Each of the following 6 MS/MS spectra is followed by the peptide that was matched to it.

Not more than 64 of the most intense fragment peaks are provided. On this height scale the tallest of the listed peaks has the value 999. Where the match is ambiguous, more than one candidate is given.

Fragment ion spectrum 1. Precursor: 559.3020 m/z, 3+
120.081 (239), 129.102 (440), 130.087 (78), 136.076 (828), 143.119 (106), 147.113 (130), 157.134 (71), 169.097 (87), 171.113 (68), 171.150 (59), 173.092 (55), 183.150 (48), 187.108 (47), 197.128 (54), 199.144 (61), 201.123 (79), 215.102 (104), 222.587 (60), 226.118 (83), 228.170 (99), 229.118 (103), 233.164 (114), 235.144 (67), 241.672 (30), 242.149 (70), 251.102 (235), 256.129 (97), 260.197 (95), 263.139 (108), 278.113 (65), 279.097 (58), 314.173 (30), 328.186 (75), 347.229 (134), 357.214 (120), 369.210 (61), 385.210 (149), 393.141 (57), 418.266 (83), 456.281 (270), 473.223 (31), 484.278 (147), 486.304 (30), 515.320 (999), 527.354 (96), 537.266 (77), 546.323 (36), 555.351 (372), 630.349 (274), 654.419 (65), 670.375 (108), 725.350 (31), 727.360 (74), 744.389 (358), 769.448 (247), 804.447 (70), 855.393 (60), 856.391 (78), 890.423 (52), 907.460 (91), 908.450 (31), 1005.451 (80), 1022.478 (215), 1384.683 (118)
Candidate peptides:
1) VKEVVVDYNDPASLK 0.99
Peak labels: 515.320 = y5, 136.076 = imm Y, 129.102 = y1-H2O, 555.351 = b5, 744.389 = y7, 630.349 = y6, 456.281 = b4, 769.448 = b7, 251.102 = int(DY-CO), 1022.478 = y9, 347.229 = y3, 147.113 = y1, 357.214 = b3, 215.102 = int(VD), 229.118 = int(EV), 228.170 = b2, 256.129 = int(PAS), 527.354 = a5, 260.197 = y2, 907.460 = y8, 169.097 = int(PA), 418.266 = y4, 1005.451 = y9-NH3, 201.123 = y4-NH3^2, 130.087 = y1-NH3, 328.186 = int(EVV), 727.360 = y7-NH3, 278.113 = int(YN), 654.419 = b6, 369.210 = int(PASL), 199.144 = int(VV), 171.150 = int(VV-CO), 279.097 = int(DY), 393.141 = int(DYN), 890.423 = y8-NH3, 187.108 = int(VD-CO), 314.173 = int(VVD)

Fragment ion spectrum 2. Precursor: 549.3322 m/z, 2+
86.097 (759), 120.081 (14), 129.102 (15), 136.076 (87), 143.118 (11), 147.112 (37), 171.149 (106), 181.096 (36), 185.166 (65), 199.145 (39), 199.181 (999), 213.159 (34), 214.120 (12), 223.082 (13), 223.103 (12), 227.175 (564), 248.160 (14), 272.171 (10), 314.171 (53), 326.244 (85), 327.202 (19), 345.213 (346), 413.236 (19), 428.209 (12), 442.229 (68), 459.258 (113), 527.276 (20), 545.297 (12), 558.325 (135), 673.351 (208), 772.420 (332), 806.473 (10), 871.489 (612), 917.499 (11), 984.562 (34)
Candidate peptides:
1) IIVVDVNPTK 0.99
Peak labels: 199.181 = a2, 86.097 = imm L/I, 871.489 = y8, 227.175 = b2, 345.213 = y3, 772.420 = y7, 673.351 = y6, 558.325 = y5, 459.258 = y4, 171.149 = int(VV-CO), 326.244 = b3, 442.229 = y4-NH3, 185.166 = int(IV-CO), 314.171 = int(VVD), 199.145 = int(VV), 147.112 = y1, 213.159 = int(IV), 327.202 = y3-H2O, 413.236 = int(VVDV), 129.102 = y1-H2O, 248.160 = y2, 214.120 = int(VN)

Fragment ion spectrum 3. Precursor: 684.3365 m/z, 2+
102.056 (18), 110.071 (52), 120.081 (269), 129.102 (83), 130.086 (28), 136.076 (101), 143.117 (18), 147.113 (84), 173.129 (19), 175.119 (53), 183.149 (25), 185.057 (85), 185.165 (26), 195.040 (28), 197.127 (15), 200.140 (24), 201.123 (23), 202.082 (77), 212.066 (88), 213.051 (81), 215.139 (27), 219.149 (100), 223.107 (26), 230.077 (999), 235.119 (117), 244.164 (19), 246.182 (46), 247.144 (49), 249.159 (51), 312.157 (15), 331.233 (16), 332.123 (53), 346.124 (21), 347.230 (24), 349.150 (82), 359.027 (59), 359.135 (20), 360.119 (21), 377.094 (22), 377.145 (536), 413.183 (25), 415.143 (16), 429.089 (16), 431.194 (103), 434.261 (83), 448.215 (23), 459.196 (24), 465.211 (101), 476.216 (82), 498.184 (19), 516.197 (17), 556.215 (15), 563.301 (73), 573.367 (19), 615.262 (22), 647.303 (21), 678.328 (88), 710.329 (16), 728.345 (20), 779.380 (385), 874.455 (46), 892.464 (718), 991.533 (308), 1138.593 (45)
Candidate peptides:
1) DNFVITDESTVK 0.99
Peak labels: 230.077 = b2, 892.464 = y8, 377.145 = b3, 779.380 = y7, 991.533 = y9, 120.081 = imm F, 219.149 = int(FV-CO), 678.328 = y6, 212.066 = b2-H2O, 147.113 = y1, 129.102 = y1-H2O, 434.261 = y4, 349.150 = a3, 476.216 = b4, 213.051 = b2-NH3, 202.082 = a2, 563.301 = y5, 247.144 = int(FV), 874.455 = y8-H2O, 246.182 = y2, 1138.593 = y10, 130.086 = y1-NH3, 215.139 = int(IT), 347.230 = y3, 201.123 = int(TV), 346.124 = int(TDE), 360.119 = b3-NH3, 359.135 = b3-H2O, 173.129 = int(TV-CO), 102.056 = imm E, 197.127 = int(IT-H2O)

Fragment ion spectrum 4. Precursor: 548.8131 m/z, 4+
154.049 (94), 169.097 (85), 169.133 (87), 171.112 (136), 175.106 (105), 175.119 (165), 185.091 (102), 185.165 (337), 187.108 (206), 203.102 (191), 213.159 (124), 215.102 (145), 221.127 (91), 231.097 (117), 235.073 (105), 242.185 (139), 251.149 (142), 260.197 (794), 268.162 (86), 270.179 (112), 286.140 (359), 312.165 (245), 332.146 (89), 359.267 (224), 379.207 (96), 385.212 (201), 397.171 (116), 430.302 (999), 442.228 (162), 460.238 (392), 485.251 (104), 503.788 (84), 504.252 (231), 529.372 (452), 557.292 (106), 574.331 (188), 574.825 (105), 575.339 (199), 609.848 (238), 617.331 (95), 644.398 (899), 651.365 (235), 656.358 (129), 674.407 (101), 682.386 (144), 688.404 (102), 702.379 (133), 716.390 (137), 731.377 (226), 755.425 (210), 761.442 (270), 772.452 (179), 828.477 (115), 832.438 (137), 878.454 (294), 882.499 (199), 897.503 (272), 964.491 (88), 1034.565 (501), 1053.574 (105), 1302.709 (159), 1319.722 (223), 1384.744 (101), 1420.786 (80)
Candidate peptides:
1) KTETPVQLHLATTQDVAVLK 0.99
Peak labels: 430.302 = y4, 644.398 = y6, 260.197 = y2, 1034.565 = b9, 529.372 = y5, 460.238 = b4, 286.140 = int(DVA), 185.165 = int(VL-CO), 897.503 = b8, 609.848 = b11^2, 651.365 = b12-H2O^2, 359.267 = y3, 1319.722 = b12, 755.425 = y7-NH3, 187.108 = int(DV-CO), 203.102 = int(TT), 574.331 = b10^2, 772.452 = y7, 442.228 = b4-H2O, 1302.709 = b12-NH3, 215.102 = int(DV), 251.149 = int(LH), 242.185 = y2-H2O, 832.438 = b15^2, 171.112 = int(VA), 702.379 = b13-NH3^2, 656.358 = b6, 213.159 = int(VL), 231.097 = int(TE), 270.179 = int(VAV), 557.292 = b5, 175.106 = int(TT-CO), 185.091 = int(TT-H2O), 379.207 = int(QLH), 332.146 = int(TET), 1420.786 = b13

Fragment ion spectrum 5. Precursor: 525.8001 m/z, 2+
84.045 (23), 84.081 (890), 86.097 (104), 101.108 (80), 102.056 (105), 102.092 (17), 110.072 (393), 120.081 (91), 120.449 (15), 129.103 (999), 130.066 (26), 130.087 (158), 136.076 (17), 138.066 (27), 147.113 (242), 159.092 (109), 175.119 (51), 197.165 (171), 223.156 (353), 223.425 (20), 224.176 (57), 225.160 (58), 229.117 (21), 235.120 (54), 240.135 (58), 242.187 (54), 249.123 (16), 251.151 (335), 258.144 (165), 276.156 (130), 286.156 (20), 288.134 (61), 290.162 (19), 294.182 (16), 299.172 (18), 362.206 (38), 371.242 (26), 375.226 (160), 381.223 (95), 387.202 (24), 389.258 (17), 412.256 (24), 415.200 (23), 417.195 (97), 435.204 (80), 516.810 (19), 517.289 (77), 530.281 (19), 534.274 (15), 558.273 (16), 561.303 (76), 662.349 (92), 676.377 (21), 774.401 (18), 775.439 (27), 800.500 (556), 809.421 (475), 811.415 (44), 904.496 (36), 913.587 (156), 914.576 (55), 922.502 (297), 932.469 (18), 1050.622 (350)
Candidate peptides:
1) KLFTWVEK 0.90
Peak labels: 129.103 = y1-H2O, 84.081 = imm K-NH3, 809.421 = y6, 922.502 = y7, 147.113 = y1, 258.144 = y2-H2O, 375.226 = y3, 130.087 = y1-NH3, 276.156 = y2, 159.092 = imm W, 102.056 = imm E, 86.097 = imm L/I, 417.195 = int(FTW-H2O), 662.349 = y5, 120.081 = imm F, 101.108 = a1, 435.204 = int(FTW), 517.289 = parent-NH3^2, 561.303 = y4, 225.160 = b2-NH3, 224.176 = b2-H2O, 242.187 = b2, 362.206 = int(LFT), 904.496 = b7, 371.242 = b3-H2O, 387.202 = int(TWV), 415.200 = int(WVE), 84.045 = imm E-H2O, 676.377 = b5, 389.258 = b3, 534.274 = int(FTWV)

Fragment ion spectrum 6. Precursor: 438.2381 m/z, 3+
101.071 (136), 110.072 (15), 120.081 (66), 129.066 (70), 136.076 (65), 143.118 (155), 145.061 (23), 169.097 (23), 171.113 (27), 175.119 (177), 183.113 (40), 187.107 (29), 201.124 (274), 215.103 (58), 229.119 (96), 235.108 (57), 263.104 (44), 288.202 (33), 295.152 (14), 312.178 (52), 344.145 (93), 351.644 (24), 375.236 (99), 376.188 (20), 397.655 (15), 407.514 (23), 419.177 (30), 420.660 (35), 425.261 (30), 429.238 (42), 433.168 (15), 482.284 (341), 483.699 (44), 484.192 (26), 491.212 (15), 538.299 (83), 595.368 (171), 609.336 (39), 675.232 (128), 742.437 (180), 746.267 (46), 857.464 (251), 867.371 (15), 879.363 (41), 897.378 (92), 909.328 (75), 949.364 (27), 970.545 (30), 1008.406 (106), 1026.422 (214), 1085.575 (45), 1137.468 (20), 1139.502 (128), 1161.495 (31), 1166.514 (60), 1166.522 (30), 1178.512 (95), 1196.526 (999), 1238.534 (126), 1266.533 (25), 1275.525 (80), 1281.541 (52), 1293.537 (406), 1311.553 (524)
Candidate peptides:
1) GAVDIDFLGLHR 0.99
Peak labels: 482.284 = y4, 857.464 = y7, 742.437 = y6, 175.119 = y1, 595.368 = y5, 101.071 = a2, 344.145 = int(DID), 129.066 = b2, 120.081 = imm F, 312.178 = y2, 1085.575 = y9, 429.238 = y7^2, 425.261 = y3, 970.545 = y8, 376.188 = int(IDF), 110.072 = imm H, 491.212 = int(DIDF), 295.152 = y2-NH3

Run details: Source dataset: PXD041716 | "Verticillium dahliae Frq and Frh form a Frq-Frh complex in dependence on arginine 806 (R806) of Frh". This sample is of Verticillium dahliae JR2 origin. Protein cleavage by trypsin. These spectra were measured on Q Exactive HF. Multiply charged fragments may be listed at their singly charged m/z, since the data were charge-deconvoluted.